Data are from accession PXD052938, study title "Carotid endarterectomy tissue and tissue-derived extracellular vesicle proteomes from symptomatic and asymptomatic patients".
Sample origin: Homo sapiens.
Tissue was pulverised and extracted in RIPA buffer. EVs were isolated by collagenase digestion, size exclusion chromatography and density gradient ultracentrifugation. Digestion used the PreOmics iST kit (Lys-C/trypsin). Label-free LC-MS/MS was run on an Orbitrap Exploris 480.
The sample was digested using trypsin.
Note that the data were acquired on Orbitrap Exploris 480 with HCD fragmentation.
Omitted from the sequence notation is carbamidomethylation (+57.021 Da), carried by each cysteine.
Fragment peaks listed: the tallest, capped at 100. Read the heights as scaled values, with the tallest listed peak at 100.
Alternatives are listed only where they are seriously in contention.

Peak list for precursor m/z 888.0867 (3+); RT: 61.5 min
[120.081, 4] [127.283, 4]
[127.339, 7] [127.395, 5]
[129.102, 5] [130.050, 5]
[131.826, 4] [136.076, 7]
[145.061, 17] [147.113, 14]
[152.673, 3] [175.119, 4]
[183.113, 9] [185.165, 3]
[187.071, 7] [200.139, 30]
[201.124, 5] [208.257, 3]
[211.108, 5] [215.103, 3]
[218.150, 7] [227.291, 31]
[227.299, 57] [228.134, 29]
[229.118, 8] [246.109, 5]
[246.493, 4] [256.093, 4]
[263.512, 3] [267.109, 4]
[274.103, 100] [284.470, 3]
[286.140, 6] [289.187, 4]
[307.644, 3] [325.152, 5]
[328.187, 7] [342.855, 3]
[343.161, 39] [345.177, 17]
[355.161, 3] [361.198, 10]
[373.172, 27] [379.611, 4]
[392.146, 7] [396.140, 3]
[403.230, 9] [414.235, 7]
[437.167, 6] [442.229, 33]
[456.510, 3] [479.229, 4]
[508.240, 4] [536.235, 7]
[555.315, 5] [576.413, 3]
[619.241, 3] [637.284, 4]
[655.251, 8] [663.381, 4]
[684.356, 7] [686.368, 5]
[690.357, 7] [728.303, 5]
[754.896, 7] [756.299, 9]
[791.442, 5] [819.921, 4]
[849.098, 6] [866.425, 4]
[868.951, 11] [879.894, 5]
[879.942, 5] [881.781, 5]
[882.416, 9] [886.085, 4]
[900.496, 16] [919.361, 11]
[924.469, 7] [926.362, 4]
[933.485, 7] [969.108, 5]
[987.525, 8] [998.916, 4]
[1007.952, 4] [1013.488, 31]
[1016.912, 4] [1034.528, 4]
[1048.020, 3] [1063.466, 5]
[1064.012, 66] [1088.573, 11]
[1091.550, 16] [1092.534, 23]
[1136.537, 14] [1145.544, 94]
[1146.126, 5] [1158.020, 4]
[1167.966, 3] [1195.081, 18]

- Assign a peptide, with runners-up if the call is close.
  SGEVYTCQ[+0.9840]VEHPSVTSPLTVEWR, confident

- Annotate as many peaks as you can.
  136.076: Imm-Y | 145.061: b2 | 175.119: y1 | 183.113: internal-VT-H2O | 187.071: internal-GE | 201.124: internal-VT | 211.108: internal-EV-H2O | 229.118: internal-EV | 246.109: a3 | 256.093: b3-H2O | 267.109: internal-EH | 274.103: b3 | 286.140: internal-GEV | 345.177: a4 | 355.161: b4-H2O | 361.198: y2 | 373.172: b4 | 508.240: a5 | 536.235: b5 | 637.284: b6 | 686.368: y12++ | 690.357: y5 | 754.896: y13++ | 868.951: y15++ | 882.416: precursor-NH3+++ | 900.496: y7 | 924.469: y16-H2O++ | 926.362: b8 | 987.525: y8 | 1013.488: y17++ | 1064.012: y18++ | 1088.573: y9 | 1136.537: y19-H2O++ | 1145.544: y19++ | 1195.081: y20++

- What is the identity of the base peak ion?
  m/z 274.103 = b3; the first 3 residues (SGE), charge 1+.